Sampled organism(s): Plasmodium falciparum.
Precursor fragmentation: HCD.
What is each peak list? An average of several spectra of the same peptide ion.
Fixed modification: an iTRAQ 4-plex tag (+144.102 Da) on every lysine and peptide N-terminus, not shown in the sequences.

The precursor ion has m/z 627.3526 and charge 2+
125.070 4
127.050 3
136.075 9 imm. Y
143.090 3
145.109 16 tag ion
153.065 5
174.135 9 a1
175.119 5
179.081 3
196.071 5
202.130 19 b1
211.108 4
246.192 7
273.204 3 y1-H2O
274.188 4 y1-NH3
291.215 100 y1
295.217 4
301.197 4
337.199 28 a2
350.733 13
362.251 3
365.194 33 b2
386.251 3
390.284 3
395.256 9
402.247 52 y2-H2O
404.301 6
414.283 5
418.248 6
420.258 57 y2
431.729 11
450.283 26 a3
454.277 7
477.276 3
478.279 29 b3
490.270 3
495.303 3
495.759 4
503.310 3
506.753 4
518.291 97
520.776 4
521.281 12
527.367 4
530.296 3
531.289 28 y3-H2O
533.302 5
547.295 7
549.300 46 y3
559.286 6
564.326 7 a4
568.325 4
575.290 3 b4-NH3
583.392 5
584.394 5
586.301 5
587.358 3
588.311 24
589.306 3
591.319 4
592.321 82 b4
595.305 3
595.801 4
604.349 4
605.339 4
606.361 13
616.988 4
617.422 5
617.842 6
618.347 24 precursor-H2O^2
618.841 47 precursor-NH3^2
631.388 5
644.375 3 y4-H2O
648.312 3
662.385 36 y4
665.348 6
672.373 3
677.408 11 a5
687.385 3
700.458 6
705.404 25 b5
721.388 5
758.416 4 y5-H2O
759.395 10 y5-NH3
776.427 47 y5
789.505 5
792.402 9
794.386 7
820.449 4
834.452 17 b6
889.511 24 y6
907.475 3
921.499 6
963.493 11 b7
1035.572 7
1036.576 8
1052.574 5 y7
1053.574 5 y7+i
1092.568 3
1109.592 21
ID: GYLNLEEK
Estimated probability: 99%
Molecular formula: C51[13C]6H92N12[15N]2O17 | Bonds covered: 7 of 7 | Order not shown by the fragments: none